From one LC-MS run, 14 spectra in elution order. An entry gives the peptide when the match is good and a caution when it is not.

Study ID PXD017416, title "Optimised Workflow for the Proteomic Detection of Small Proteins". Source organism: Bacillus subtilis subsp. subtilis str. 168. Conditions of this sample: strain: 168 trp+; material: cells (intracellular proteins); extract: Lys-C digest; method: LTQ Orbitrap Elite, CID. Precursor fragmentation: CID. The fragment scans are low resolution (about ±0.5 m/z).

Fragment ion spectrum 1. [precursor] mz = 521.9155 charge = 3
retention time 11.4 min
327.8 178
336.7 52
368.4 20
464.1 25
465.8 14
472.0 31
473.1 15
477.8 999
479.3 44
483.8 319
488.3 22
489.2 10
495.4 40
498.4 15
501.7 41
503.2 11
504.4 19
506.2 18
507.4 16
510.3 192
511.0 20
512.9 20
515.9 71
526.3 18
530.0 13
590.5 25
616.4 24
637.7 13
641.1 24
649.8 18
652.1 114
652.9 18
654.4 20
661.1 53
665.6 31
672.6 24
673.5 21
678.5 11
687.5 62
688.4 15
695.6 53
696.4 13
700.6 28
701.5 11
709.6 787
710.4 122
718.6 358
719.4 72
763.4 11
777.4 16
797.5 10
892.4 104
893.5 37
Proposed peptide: DSREQFEMRTHK
Estimated probability: 0.95
Mods: none
Molecular formula: C64H102N22O22S
Precursor error: -0.8 ppm
Share of listed intensity explained: 36%
Bond coverage: 6 of 11
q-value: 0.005
Protein match: Small ribosomal subunit protein uS10 (rpsJ, P21471)
Protein positions: 60-71
Species: Bacillus subtilis
Ions assigned:
- 336.7: y5++
- 483.8: y11+++
- 488.3: b4
- 616.4: b5
- 892.4: b7
- 590.5: b9++
- 709.6: b11++
- 327.8: y5-H2O++
- 893.5: b7 iso1

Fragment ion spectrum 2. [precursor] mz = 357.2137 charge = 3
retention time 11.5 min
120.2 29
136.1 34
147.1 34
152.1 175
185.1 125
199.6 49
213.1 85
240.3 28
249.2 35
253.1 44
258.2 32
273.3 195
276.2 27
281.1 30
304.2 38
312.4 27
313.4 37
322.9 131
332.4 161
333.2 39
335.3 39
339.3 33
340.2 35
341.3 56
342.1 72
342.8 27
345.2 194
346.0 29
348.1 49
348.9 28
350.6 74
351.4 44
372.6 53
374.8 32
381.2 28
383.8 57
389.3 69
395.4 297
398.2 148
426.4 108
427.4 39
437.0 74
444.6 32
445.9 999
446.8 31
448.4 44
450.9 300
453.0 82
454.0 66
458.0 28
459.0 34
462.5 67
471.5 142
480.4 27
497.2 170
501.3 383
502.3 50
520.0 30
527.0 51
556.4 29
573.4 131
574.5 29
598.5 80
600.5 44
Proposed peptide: VRGLFVNHK
Estimated probability: 0.60
Ions assigned:
- 147.1: y1
- 398.2: y3
- 497.2: y4
- 322.9: y5++
- 313.4: b3
- 426.4: b4
- 573.4: b5
- 120.2: Imm-F
- 427.4: b4 iso1
- 574.5: b5 iso1

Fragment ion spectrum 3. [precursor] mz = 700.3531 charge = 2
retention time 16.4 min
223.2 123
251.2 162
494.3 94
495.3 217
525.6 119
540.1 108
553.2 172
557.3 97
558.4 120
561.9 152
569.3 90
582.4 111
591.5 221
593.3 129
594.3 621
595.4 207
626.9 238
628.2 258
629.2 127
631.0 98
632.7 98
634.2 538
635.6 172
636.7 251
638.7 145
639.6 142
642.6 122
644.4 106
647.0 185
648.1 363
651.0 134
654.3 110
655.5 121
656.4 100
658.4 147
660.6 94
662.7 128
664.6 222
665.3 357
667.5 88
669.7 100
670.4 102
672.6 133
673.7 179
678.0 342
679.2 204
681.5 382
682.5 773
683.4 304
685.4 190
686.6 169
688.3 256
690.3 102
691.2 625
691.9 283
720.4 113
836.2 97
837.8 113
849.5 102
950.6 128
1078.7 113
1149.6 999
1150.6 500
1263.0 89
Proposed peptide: HIAQTESAVNAMK
Estimated probability: 0.99
Mods: none
Molecular formula: C58H98N18O20S
Precursor error: -0.6 ppm
Share of listed intensity explained: 21%
Bond coverage: 5 of 12
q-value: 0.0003
Protein match: Protein YxiC (yxiC, P42295)
Protein positions: 66-78
Species: Bacillus subtilis
Ions assigned:
- 720.4: y7
- 849.5: y8
- 950.6: y9
- 1078.7: y10
- 1149.6: y11
- 251.2: b2
- 223.2: a2
- 691.2: precursor-H2O++
- 1150.6: y11 iso1

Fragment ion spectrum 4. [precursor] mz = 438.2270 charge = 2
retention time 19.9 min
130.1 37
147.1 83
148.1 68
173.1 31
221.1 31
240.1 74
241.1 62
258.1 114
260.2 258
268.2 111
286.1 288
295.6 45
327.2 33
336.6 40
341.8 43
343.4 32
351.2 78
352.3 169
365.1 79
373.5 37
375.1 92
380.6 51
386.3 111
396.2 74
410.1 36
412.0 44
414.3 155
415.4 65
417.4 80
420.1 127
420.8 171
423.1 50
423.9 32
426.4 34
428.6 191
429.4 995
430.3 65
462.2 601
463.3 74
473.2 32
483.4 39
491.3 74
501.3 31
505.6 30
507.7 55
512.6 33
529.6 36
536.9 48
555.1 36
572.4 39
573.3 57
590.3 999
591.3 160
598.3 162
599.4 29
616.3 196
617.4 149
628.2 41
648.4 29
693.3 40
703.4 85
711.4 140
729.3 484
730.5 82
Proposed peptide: DGLQSDIK
Estimated probability: 0.99
Mods: none
Molecular formula: C36H62N10O15
Precursor error: -0.2 ppm
Share of listed intensity explained: 68%
Bond coverage: 6 of 7
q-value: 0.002
Protein match: Uncharacterized protein YqkE (yqkE, P54568)
Protein positions: 14-21
Species: Bacillus subtilis
Ions assigned:
- 147.1: y1
- 260.2: y2
- 462.2: y4
- 590.3: y5
- 703.4: y6
- 352.3: y6++
- 173.1: b2
- 286.1: b3
- 414.3: b4
- 501.3: b5
- 616.3: b6
- 729.3: b7
- 130.1: y1-NH3
- 573.3: y5-NH3
- 268.2: b3-H2O
- 396.2: b4-H2O
- 598.3: b6-H2O
- 711.4: b7-H2O
- 258.1: a3
- 429.4: precursor-H2O++
- 463.3: y4 iso1
- 591.3: y5 iso1
- 730.5: b7 iso1

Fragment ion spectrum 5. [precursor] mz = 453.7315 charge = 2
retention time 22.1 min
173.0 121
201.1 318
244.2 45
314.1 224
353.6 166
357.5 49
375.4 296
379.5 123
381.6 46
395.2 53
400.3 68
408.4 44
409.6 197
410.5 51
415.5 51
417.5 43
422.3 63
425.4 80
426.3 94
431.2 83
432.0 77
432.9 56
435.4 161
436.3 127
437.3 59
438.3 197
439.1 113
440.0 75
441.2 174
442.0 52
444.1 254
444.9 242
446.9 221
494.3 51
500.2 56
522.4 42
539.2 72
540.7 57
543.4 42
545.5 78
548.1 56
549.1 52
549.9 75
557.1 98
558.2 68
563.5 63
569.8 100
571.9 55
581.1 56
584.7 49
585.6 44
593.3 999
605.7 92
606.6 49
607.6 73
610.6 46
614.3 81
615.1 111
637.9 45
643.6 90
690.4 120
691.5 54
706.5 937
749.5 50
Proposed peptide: no peptide assigned

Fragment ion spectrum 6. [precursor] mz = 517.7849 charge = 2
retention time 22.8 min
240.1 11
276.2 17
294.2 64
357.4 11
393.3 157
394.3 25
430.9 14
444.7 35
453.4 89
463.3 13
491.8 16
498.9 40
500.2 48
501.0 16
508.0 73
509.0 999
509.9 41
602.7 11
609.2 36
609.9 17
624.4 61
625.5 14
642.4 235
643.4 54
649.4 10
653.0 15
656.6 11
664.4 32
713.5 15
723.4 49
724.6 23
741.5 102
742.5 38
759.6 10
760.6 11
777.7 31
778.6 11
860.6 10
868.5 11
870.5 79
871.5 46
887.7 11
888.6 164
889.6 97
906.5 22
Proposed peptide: EQIRDVFK
Estimated probability: 0.99
Mods: none
Molecular formula: C46H75N13O14
Precursor error: -0.4 ppm
Share of listed intensity explained: 75%
Bond coverage: 4 of 7
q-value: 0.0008
Protein match: Lactate utilization protein B (lutB, O07021)
Protein positions: 164-171
Species: Bacillus subtilis
Ions assigned:
- 294.2: y2
- 393.3: y3
- 664.4: y5
- 453.4: y7++
- 642.4: b5
- 741.5: b6
- 624.4: b5-H2O
- 723.4: b6-H2O
- 870.5: b7-H2O
- 888.6: b7 or y7-NH3
- 509.0: precursor-H2O++
- 394.3: y3 iso1
- 625.5: b5-H2O iso1
- 643.4: b5 iso1
- 742.5: b6 iso1

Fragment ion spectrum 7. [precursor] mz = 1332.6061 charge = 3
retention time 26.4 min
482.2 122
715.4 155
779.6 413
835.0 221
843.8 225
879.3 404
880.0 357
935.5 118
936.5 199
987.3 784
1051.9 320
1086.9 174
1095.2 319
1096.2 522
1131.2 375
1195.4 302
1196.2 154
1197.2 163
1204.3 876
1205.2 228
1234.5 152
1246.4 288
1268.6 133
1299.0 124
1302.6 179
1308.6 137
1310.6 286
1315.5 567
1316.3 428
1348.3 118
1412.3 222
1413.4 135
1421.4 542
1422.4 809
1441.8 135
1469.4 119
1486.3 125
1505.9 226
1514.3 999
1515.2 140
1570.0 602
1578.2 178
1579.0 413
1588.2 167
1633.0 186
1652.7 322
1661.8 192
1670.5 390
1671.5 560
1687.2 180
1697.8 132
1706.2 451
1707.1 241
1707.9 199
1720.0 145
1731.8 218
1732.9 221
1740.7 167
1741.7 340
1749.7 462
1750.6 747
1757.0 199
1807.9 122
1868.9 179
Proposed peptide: QNQQSAGQQGQFGTEFASETDAQQVRQQNQSAEQNK
Estimated probability: 0.90
Mods: none
Molecular formula: C161H251N55O65
Precursor error: -1.5 ppm
Share of listed intensity explained: 31%
Bond coverage: 15 of 35
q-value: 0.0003
Protein match: Small, acid-soluble spore protein gamma-type (sspE, P07784)
Protein positions: 45-80
Species: Bacillus subtilis
Ions assigned:
- 715.4: y12++
- 779.6: y13++
- 1757.0: y15
- 936.5: y16++
- 987.3: y17++
- 1051.9: y18++
- 1095.2: y19++
- 1204.3: y21++
- 1268.6: y22++
- 880.0: y23+++
- 1421.4: y25++
- 1670.5: y30++
- 1706.2: y31++
- 1749.7: y32++
- 1302.6: b12
- 1807.9: b17
- 482.2: b4-NH3

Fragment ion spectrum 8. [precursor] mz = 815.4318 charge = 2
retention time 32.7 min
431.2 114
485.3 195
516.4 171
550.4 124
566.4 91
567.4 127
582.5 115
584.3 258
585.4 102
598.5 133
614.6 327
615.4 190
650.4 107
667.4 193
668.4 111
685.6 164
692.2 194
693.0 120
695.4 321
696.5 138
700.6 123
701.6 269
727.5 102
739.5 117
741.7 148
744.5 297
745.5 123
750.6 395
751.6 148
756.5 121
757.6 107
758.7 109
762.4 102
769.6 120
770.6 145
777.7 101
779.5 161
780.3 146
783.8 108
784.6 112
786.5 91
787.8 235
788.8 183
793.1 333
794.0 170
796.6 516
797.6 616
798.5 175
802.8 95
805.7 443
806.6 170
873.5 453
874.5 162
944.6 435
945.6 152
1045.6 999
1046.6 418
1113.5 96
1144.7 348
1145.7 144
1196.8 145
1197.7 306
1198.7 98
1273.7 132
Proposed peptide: not identified

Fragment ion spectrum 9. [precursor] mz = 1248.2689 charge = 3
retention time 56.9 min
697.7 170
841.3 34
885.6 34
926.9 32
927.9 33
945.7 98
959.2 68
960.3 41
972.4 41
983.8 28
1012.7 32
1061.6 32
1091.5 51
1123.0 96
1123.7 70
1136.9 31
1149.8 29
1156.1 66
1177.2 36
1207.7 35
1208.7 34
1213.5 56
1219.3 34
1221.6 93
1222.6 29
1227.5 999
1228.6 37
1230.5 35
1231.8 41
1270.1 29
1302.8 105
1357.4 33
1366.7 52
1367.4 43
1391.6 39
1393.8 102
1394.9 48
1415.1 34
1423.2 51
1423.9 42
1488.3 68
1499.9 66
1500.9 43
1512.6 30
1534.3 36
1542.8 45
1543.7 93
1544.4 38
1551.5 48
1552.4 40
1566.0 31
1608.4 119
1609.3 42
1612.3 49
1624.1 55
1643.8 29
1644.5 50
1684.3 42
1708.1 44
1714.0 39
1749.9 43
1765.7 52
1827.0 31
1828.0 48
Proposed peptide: TINEAIQELKDEDTLLFM[Oxidation]NDGEFDEETARLVK
Estimated probability: 0.90
Mods: oxidation on M18
Molecular formula: C161H256N40O60S
Precursor error: -2.2 ppm
Share of listed intensity explained: 24%
Bond coverage: 9 of 31
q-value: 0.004
Protein match: HTH-type transcriptional regulator ImmR (immR, P96631)
Protein positions: 79-110
Species: Bacillus subtilis
Ions assigned:
- 945.7: y8
- 1207.7: y10
- 1393.8: y12
- 697.7: y12++
- 959.2: y16++
- 1123.0: y19++
- 1551.5: y26++
- 1708.1: y29++
- 1012.7: b9
- 1499.9: b13
- 1714.0: b15
- 1827.0: b16
- 1123.7: b10-NH3
- 1394.9: y12 iso1
- 1500.9: b13 iso1

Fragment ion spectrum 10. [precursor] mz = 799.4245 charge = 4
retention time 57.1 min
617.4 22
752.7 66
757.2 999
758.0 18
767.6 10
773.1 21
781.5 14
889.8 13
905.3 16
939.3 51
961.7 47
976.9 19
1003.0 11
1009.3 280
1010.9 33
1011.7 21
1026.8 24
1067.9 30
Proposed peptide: none found

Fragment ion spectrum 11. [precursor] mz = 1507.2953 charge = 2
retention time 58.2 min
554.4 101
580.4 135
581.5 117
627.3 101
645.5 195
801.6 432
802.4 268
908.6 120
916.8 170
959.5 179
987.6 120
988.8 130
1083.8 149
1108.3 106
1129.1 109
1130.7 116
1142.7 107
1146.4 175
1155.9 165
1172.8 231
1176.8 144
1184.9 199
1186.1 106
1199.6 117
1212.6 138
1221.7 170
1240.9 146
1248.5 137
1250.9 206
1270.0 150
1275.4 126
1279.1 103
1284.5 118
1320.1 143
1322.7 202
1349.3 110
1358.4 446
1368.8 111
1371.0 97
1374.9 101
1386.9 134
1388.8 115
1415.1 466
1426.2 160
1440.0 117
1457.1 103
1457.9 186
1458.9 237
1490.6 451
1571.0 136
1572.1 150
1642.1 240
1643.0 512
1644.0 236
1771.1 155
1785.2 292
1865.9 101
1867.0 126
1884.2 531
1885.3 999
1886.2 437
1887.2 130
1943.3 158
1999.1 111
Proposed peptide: SVIASGGVSSVADLEALARNEADGVSGAIIGK
Estimated probability: 0.90
Mods: none
Molecular formula: C127H217N37O47
Precursor error: +1.1 ppm
Share of listed intensity explained: 28%
Bond coverage: 11 of 31
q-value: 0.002
Protein match: 1-(5-phosphoribosyl)-5-[(5-phosphoribosylamino)methylideneamino] imidazole-4-carboxamide isomerase (hisA, O35006)
Protein positions: 195-226
Species: Bacillus subtilis
Ions assigned:
- 645.5: y7
- 801.6: y9
- 987.6: y11
- 1386.9: y14
- 1457.9: y15
- 1571.0: y16
- 1642.1: y17
- 1771.1: y18
- 1884.2: y19
- 1999.1: y20
- 1221.7: y25++
- 1130.7: b13
- 1368.8: y14-H2O
- 1270.0: y27-H2O++
- 554.4: b7-H2O
- 916.8: y10 or a11
- 802.4: y9 iso1
- 1572.1: y16 iso1

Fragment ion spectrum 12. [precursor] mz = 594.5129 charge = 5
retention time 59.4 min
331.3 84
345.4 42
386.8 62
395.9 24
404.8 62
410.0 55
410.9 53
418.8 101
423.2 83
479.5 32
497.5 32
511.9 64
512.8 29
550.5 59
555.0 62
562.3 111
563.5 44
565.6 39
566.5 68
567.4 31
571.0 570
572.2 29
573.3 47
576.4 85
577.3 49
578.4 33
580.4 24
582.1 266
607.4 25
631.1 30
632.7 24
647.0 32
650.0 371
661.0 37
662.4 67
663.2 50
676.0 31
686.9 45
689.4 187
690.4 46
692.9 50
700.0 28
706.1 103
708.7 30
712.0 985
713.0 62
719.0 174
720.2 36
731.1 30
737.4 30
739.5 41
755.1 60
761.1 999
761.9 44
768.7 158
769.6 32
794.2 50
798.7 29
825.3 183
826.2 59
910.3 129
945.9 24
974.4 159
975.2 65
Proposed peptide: NRDGFVM[Oxidation]GEGAGIIVLEELEHALARGAK
Estimated probability: 0.90
Mods: oxidation on M7
Molecular formula: C128H210N38O41S
Precursor error: +1.5 ppm
Share of listed intensity explained: 53%
Bond coverage: 7 of 27
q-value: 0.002
Protein match: 3-oxoacyl-[acyl-carrier-protein] synthase 2 (fabF, O34340)
Protein positions: 225-252
Species: Bacillus subtilis
Ions assigned:
- 719.0: y13++
- 768.7: y14++
- 825.3: y15++
- 910.3: y17++
- 974.4: y19++
- 650.0: y19+++
- 712.0: y21+++
- 761.1: y22+++
- 689.4: b6
- 418.8: b7++
- 562.3: a5
- 690.4: b6 iso1

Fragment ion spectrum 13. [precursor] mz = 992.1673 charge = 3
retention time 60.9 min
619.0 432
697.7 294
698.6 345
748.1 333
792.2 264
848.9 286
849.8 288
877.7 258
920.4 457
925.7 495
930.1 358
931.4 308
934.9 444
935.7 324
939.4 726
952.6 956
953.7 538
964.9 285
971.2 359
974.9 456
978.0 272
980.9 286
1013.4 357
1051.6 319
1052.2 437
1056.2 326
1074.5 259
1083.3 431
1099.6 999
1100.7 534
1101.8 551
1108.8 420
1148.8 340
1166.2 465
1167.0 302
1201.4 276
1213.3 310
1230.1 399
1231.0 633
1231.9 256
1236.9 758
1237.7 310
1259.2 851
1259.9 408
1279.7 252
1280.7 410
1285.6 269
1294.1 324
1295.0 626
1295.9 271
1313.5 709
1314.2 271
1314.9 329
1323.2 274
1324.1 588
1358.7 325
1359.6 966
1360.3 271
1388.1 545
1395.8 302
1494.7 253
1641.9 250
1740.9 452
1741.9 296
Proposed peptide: no peptide assigned

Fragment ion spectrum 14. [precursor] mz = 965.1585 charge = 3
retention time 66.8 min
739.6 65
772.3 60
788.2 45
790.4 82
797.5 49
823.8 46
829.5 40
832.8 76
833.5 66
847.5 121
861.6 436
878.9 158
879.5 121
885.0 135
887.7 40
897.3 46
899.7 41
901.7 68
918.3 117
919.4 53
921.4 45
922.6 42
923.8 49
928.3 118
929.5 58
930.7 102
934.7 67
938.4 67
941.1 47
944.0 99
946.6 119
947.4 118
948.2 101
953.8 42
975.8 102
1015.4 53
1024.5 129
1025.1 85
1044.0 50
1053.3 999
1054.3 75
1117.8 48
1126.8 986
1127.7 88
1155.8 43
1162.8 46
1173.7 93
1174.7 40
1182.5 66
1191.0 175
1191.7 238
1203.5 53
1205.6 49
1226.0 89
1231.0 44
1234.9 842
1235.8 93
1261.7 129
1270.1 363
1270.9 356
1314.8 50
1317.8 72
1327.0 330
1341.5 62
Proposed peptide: LEIASEFGVNLGADTTSRANGSVGGEITK
Estimated probability: 0.50
Ions assigned:
- 739.6: y15++
- 1191.0: y24++
- 946.6: b9
- 1173.7: b11
- 790.4: y8 or b7
- 847.5: y9 or b8
- 1024.5: y21++ or b20++
- 1174.7: b11 iso1